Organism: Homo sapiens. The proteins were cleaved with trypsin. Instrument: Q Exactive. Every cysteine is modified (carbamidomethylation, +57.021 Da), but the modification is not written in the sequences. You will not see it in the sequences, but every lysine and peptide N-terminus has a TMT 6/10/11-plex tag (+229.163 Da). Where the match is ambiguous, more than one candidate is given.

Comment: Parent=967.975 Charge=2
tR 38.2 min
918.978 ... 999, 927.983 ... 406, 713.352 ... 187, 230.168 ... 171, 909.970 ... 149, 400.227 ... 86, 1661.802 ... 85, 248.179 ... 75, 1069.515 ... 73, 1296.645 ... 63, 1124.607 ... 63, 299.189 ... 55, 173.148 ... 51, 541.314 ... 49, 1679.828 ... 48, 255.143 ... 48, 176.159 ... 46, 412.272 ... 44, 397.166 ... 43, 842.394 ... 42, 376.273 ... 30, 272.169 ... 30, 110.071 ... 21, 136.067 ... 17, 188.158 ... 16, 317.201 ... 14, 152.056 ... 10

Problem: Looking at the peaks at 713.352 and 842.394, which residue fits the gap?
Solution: The difference is 129.042, which corresponds to glutamate (E), residue mass 129.043.

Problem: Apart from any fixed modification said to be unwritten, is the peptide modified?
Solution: Yes. Modification(s): phosphorylation on S1.

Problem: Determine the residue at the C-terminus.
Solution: That is arginine (R).

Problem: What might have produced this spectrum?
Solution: S[Phospho]LELNGAVEPSEGAPR
How sure: 0.99
Alternative assignments: none

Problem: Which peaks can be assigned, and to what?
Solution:
ion	m/z
tag ion	230.168
y2-NH3	255.143
y2	272.169
b1	397.166
y4	400.227
b2-H3PO4	412.272
b3-H3PO4	541.314
y7	713.352
y8	842.394
p-H3PO4++	918.978
y11	1069.515
b9-H3PO4	1124.607
y13	1296.645

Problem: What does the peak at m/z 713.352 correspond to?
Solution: Peak at m/z 713.352, assigned y7: the last 7 residues (PSEGAPR), charge 1+.

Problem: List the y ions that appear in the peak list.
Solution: y2, y4, y7, y8, y11 and y13.

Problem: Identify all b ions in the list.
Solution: b1.